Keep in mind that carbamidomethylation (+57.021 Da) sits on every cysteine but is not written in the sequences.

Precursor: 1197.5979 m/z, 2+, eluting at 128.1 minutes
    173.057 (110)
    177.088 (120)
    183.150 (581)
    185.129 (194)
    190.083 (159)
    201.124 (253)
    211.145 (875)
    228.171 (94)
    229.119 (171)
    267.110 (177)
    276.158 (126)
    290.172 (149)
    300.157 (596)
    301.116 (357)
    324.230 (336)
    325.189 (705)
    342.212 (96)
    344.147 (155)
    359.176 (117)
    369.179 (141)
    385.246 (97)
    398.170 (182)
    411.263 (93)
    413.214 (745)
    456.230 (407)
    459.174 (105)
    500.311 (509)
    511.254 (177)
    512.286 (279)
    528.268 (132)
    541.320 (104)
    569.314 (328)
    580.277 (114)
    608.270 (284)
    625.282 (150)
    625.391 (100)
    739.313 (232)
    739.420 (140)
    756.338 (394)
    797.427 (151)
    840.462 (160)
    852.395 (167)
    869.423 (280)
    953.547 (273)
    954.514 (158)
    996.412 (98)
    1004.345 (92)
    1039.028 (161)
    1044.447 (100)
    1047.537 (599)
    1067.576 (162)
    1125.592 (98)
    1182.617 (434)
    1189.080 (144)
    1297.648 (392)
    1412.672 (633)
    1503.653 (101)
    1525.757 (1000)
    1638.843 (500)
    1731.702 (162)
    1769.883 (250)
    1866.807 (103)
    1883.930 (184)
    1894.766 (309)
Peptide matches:
1. DGQPLNMILDDGGDLTNLVHEK (99%)
Modifications: none; Molecular formula: C101H164N28O37S; Theoretical neutral mass: 2393.1533 Da; Precursor mass error: +11.7 ppm; Bonds covered: 17 of 21; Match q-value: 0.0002; From protein: Adenosylhomocysteinase (NEMVEDRAFT_v1g234207, A7RME1); Residues: 124-145; Measured neutral mass: 2393.181 Da
Fragment assignments:
173.057	b(2)
183.150	internal PL-CO
201.124	internal LD-CO
211.145	internal PL
229.119	internal LD
267.110	internal HE
276.158	y(2)
301.116	b(3)
325.189	internal PLN
344.147	internal LDD
359.176	internal LNM
398.170	b(4)
413.214	y(3)
456.230	internal PLNM
511.254	b(5)
512.286	y(4)
569.314	internal PLNMI
608.270	b(6)-NH3
739.313	b(7)-NH3
739.420	y(6)
756.338	b(7)
840.462	y(7)
852.395	b(8)-NH3
869.423	b(8)
953.547	y(8)
1039.028	y(19)-NH3++
1047.537	y(19)++
1125.592	y(10)
1182.617	y(11)
1189.080	p-NH3++
1297.648	y(12)
1412.672	y(13)
1525.757	y(14)
1638.843	y(15)
1769.883	y(16)
1883.930	y(17)

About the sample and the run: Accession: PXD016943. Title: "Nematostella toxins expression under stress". Species: Nematostella vectensis. The study asks how abiotic stress affects venom (toxin) production in the sea anemone Nematostella vectensis from populations along a latitudinal cline. For proteomics, female polyps from a Massachusetts and a North Carolina population were exposed to a combined stress (heat, salinity, UV) or kept at control conditions, and their proteomes were compared by label-free quantification, with control and stress samples run in pairs and technical triplicates. Recorded for this sample: material: whole polyps (3 females pooled); strain: North Carolina population; treatment: control (20 °C, normal conditions). Peptides were produced with trypsin as the protease. The instrument in this experiment was Q Exactive; ions were fragmented by HCD.